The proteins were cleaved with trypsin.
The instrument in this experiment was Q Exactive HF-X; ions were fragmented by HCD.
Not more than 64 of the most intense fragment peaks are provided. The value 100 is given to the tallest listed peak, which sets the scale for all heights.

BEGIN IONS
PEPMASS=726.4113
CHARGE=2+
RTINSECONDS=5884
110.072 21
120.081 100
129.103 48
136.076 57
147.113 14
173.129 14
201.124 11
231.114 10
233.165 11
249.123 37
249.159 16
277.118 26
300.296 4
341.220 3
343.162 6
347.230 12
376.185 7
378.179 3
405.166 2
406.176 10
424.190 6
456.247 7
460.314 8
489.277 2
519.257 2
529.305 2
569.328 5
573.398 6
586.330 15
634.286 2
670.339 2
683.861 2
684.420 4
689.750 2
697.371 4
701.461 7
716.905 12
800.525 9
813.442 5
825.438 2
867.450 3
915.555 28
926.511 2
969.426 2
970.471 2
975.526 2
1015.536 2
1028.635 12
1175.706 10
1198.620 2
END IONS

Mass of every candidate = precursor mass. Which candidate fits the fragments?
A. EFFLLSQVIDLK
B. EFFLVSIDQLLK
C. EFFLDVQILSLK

C, sequence EFFLDVQILSLK.

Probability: 99%
Assigned peaks: 120.08 is imm. F | 129.10 is y1-H2O | 249.12 is a2 | 915.56 is y8 | 277.12 is b2 | 147.11 is y1 | 173.13 is int(LS-CO) | 347.23 is y3 | 1028.64 is y9 | 201.12 is int(LS) | 406.18 is b3-H2O | 1175.71 is y10 | 800.53 is y7 | 460.31 is y4 | 456.25 is int(LDVQ) | 376.19 is int(FLD) | 701.46 is y6 | 573.40 is y5 | 424.19 is b3 | 343.16 is int(DVQ) | 341.22 is int(VQI) | 519.26 is b4-H2O | 634.29 is b5-H2O